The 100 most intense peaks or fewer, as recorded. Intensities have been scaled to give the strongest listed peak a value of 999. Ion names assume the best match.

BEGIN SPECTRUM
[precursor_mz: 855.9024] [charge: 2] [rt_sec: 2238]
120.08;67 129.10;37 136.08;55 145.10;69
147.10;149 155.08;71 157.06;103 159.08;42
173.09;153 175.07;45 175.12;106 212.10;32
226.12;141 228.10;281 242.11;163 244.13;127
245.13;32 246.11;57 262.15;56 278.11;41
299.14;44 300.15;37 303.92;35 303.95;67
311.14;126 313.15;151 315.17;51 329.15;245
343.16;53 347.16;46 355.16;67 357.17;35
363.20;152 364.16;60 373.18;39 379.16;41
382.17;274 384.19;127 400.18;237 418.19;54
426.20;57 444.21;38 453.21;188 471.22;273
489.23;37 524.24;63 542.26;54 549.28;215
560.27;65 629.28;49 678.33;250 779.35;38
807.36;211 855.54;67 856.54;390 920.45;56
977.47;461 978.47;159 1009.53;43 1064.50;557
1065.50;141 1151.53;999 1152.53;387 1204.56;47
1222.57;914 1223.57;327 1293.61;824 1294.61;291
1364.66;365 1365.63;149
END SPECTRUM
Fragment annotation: 175.12 is y1; 262.15 is y2; 363.20 is y3; 549.28 is y4; 678.33 is y5; 807.36 is y6; 920.45 is y7; 977.47 is y8; 1064.50 is y9; 1151.53 is y10; 1222.57 is y11; 1293.61 is y12; 1364.66 is y13; 175.07 is b2; 246.11 is b3; 347.16 is b4; 418.19 is b5; 489.23 is b6; 560.27 is b7; 245.13 is y2-NH3; 524.24 is y9-NH3++; 1204.56 is y11-H2O; 157.06 is b2-H2O; 228.10 is b3-H2O; 329.15 is b4-H2O; 400.18 is b5-H2O; 471.22 is b6-H2O; 542.26 is b7-H2O; 629.28 is b8-H2O; 145.10 is internal AT-CO; 155.08 is internal AT-H2O; 159.08 is internal SA; 173.09 is internal AT; 226.12 is internal ATA-H2O; 244.13 is internal ATA; 300.15 is internal GLE; 315.17 is internal ATAA; 978.47 is y8 13C; 1065.50 is y9 13C; 1152.53 is y10 13C; 1223.57 is y11 13C; 1294.61 is y12 13C
Assignment: SSATAAASSGLEEWTSR, 99%
Formula: C70H111N21O29
Matched intensity: 77%
Backbone bonds with an ion: 15 of 16
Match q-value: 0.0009
Protein match: OTU domain-containing protein 5 (OTUD5, Q96G74)
Position in protein: 435-451
Species: Homo sapiens
Peptide ends: one end was not made by the enzyme
Residues the ladder does not order: none

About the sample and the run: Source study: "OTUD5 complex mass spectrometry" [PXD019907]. The sample is from Homo sapiens. Affinity purification of Flag-tagged OTUD5 from nuclear extracts of a stable Hep3B cell line to identify interacting proteins, in particular E3 ubiquitin ligases. Experimental condition: strain: Hep3B; material: nuclear extract; genotype: stable Flag-OTUD5 overexpression; treatment: bait: Flag-OTUD5; medium: DMEM with 10% FBS; extract: anti-Flag M2 immunoprecipitation. Proteolysis was carried out with trypsin. Mass spectrometer Q Exactive HF, fragmentation HCD.